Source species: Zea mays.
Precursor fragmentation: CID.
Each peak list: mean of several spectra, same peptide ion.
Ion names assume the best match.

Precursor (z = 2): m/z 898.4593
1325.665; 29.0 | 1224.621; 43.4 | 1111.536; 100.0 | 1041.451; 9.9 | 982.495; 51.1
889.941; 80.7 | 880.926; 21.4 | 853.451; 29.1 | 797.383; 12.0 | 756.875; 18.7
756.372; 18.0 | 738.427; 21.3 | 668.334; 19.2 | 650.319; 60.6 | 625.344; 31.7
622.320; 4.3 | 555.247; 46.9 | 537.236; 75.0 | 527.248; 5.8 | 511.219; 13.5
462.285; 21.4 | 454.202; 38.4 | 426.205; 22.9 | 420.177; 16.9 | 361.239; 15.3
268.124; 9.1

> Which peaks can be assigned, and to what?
[(268.124, "b3-NH3"), (361.239, "y3"), (454.202, "b4-NH3"), (462.285, "y4"), (555.247, "b5-NH3"), (625.344, "y5"), (668.334, "b6-NH3"), (738.427, "y6"), (756.372, "y12++"), (756.875, "y12++ iso1"), (853.451, "y7"), (889.941, "parent-NH3++"), (982.495, "y8"), (1111.536, "y9"), (1224.621, "y10"), (1325.665, "y11")]

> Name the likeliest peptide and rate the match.
QGVWTIEEDLYTTLK
Chance of being right: 0.99

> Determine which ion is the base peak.
You are looking at y9 at m/z 1111.536, which corresponds to the last 9 residues (EEDLYTTLK), charge 1+.

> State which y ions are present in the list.
y3, y4, y5, y6, y7, y8, y9, y10, y11 and y12.

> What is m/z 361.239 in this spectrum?
The peak at m/z 361.239 is assigned to y3, which represents the last 3 residues (TLK), charge 1+.